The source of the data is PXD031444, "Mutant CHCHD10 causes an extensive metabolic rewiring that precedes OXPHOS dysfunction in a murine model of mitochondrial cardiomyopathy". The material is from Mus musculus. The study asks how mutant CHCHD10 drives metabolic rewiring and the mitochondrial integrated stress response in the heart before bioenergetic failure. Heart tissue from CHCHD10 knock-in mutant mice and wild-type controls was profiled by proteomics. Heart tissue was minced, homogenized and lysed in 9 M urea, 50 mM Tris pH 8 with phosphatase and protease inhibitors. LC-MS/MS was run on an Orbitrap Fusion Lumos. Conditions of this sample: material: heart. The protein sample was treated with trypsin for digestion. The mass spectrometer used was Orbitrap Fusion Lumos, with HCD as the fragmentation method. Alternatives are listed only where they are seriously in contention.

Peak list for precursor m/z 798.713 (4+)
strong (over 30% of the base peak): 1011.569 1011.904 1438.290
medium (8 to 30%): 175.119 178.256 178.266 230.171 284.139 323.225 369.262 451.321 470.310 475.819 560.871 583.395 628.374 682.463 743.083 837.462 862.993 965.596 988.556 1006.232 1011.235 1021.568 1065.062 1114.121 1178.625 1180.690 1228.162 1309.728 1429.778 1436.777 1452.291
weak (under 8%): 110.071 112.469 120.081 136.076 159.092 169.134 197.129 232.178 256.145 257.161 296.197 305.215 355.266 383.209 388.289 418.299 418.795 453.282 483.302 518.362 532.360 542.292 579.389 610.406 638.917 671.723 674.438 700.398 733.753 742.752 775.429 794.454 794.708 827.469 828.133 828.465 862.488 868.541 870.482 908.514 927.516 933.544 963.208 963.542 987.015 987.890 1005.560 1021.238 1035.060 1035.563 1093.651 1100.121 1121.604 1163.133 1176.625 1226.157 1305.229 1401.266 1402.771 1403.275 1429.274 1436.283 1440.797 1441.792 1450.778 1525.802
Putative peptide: (+304.21)-K(+304.21)VNLGVGAYRTDESQPWVLPVVR [99%]
Mods: a TMTpro tag on the N-terminus and a TMTpro tag on K1 | Chemical formula: C133[13C]14H237N35[15N]4O39 | Theoretical neutral mass: 3190.8112 Da | Matched intensity: 41% | Neutral mass: 3190.823 Da
Fragment matches:
Imm-Y 136.076
Imm-W 159.092
y1 175.119
y2-NH3 257.161
int PVV 296.197
tag ion 305.215
b1(2+) 369.262
int PWV 383.209
b2(2+) 418.795
y4-NH3 453.282
y4 470.310
b3(2+) 475.819
y8(2+) 483.302
b4(2+) 532.360
b5(2+) 560.871
y5 583.395
b6(2+) 610.406
b12(3+) 628.374
b7(2+) 638.917
b8(2+) 674.438
y6 682.463
b14(3+) 700.398
b15(3+) 743.083
b16(3+) 775.429
parent-NH3(4+) 794.454
parent-NH3(4+) isotope 794.708
b17(3+) 837.462
y7 868.541
b18(3+) 870.482
b12-NH3(2+) 933.544
y8 965.596
y17(2+) 987.015
y19(2+) 1065.062
y9 1093.651
b15(2+) 1114.121
y20(2+) 1121.604
y21(2+) 1178.625
y10 1180.690
y22(2+) 1228.162
b18(2+) 1305.229
y11 1309.728
y13 1525.802